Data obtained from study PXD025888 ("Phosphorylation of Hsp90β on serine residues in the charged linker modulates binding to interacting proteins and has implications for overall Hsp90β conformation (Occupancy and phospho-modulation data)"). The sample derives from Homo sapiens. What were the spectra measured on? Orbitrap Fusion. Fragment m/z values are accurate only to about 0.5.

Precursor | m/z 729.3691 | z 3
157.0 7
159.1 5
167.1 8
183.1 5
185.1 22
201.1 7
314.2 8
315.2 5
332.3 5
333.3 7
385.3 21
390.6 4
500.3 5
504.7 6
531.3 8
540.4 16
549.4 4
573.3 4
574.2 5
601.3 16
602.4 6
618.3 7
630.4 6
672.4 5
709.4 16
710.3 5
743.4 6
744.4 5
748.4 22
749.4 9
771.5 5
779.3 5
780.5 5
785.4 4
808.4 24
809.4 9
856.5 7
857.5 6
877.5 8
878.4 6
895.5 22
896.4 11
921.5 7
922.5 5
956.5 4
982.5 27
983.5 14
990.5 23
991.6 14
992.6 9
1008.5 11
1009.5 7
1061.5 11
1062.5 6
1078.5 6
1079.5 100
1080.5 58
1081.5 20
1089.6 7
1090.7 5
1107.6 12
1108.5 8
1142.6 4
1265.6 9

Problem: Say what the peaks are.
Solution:
| m/z | ion |
|---|---|
| 185.1 | y1 +R[Label:13C(6)15N(4)] |
| 314.2 | y2 +E |
| 385.3 | y3 +A |
| 500.3 | y4 +D |
| 601.3 | y5 +T |
| 748.4 | y6 +F |
| 895.5 | y7 +F |
| 982.5 | y8 +S |
| 1079.5 | y9 +P |
| 540.4 | y9^2 |
| 1265.6 | y11 +SV |
| 333.3 | b3 +K[Label:13C(6)15N(2)]PV |
| 549.4 | b5 +TD |
| 709.4 | b6 +C[Carbamidomethyl] |
| 808.4 | b7 +V |
| 921.5 | b8 +I |
| 1008.5 | b9 +S |
| 1107.6 | b10 +V |
| 1061.5 | y9-H2O |
| 990.5 | b9-H2O |
| 1089.6 | b10-H2O |
| 780.5 | a7 |
| 602.4 | y5 M+1 |
| 710.3 | b6 M+1 |
| 749.4 | y6 M+1 |
| 809.4 | b7 M+1 |
| 896.4 | y7 M+1 |
| 922.5 | b8 M+1 |
| 983.5 | y8 M+1 |
| 991.6 | b9-H2O M+1 |
| 1009.5 | b9 M+1 |
| 1080.5 | y9 M+1 |
| 1090.7 | b10-H2O M+1 |
| 1108.5 | b10 M+1 |

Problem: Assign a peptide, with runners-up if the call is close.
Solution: K[Label:13C(6)15N(2)]PVTDC[Carbamidomethyl]VISVPSFFTDAER[Label:13C(6)15N(4)], probability 99%